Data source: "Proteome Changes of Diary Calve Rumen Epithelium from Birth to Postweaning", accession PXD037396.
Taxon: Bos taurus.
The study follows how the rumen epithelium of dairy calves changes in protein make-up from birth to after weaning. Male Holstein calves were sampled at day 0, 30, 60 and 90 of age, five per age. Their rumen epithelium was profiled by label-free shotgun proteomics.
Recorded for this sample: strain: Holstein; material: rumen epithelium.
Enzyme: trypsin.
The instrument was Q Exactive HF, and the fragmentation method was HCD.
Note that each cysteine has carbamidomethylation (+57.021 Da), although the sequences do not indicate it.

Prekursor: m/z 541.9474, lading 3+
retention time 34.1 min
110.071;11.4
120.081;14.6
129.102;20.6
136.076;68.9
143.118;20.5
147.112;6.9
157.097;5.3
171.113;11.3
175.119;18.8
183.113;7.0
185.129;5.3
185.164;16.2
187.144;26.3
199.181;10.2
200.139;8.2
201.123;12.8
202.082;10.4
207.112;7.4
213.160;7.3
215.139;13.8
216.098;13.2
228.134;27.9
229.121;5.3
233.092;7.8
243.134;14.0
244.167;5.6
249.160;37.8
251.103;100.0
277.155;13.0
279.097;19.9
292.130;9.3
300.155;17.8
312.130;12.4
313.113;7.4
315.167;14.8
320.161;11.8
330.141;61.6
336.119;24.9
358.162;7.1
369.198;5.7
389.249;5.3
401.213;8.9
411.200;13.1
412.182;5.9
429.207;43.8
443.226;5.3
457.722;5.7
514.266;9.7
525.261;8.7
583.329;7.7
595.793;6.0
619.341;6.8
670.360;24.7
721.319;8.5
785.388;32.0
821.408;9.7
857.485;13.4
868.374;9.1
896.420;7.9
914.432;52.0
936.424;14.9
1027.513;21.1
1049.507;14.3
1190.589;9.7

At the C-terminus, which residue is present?
Arginine, R.

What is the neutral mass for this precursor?
1622.820 Da, calculated as (m/z − 1.00728) × 3.

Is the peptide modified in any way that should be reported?
Nope.

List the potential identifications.
* GLGAYIIDSDHLGHR (confidence 99%)

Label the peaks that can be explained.
immonium H 110.071, immonium Y 136.076, a2 143.118, b2 171.113, y1 175.119, a3 200.139, b3 228.134, int GAY 292.130, y3 369.198, y7++ 411.200, y9++ 525.261, y5 619.341, y7 821.408, y8 936.424, y9 1049.507

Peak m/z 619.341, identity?
The peak at m/z 619.341 is y5: the last 5 residues (HLGHR), charge 1+.

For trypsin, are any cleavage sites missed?
None present.

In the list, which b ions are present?
b2 and b3.